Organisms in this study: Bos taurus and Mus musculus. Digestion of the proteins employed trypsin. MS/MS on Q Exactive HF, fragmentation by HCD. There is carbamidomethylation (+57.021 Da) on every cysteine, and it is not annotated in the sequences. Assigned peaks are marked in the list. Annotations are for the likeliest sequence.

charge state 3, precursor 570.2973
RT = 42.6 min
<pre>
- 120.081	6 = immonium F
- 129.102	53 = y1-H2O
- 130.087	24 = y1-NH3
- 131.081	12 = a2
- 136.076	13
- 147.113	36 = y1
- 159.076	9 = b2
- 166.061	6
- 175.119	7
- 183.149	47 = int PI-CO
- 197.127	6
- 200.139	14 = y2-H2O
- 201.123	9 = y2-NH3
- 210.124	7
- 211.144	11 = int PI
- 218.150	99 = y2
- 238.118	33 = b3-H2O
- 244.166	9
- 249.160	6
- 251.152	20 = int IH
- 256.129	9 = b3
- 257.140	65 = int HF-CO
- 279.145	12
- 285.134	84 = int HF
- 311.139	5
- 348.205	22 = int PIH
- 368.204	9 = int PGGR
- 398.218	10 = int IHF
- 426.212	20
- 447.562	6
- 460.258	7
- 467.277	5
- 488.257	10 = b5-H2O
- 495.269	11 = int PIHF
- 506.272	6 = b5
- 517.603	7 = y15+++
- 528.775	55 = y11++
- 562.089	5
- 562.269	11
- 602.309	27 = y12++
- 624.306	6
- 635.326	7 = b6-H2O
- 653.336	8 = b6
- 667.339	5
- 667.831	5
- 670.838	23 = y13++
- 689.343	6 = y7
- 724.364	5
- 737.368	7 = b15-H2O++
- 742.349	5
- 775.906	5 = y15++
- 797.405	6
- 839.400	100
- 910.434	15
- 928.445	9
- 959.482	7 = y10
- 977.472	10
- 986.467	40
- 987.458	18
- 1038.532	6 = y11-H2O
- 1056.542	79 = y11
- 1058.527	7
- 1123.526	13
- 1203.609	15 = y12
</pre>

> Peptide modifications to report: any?
No reportable modification.

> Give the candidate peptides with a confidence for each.
GTPIHFPGGRPTSADAK
Conf.: firm
Other candidates: none in contention